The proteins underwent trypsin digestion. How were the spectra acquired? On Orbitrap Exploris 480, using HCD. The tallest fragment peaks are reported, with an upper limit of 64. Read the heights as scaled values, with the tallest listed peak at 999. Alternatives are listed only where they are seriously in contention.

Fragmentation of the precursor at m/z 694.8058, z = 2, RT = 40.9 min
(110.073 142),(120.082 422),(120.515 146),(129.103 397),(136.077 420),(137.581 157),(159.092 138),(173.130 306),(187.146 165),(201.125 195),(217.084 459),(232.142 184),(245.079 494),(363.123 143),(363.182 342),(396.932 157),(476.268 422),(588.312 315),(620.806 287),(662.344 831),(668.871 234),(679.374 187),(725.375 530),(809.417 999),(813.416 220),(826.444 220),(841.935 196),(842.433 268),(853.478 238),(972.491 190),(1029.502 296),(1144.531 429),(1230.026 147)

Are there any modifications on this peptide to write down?
No.

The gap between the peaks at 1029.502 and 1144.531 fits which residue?
Between the peaks lies a gap of 115.029, matching aspartate (D), for which the residue mass is 115.027.

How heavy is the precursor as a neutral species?
1387.597 Da, from (m/z − 1.00728) × 2.

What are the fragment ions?
232.142,y2 +GR
363.182,y3 +M
476.268,y4 +I
662.344,y5 +W
809.417,y6 +F
1029.502,y8 +GY
1144.531,y9 +D
245.079,b2 +DE
217.084,a2
120.082,imm F
136.077,imm Y
159.092,imm W

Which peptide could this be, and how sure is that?
1. DEDGYFWIMGR, 99%

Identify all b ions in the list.
b2.

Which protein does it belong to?
Acetyl-coenzyme A synthetase (acsA, A0A1M4TJ81, Desulfofundulus australicus), residues 508 to 518; the same sequence is also encoded elsewhere (other genes: 2).

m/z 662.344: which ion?
It is y5 at m/z 662.344: the last 5 residues (WIMGR), charge 1+.

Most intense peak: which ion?
What appears at m/z 809.417 is y6, namely the last 6 residues (FWIMGR), charge 1+.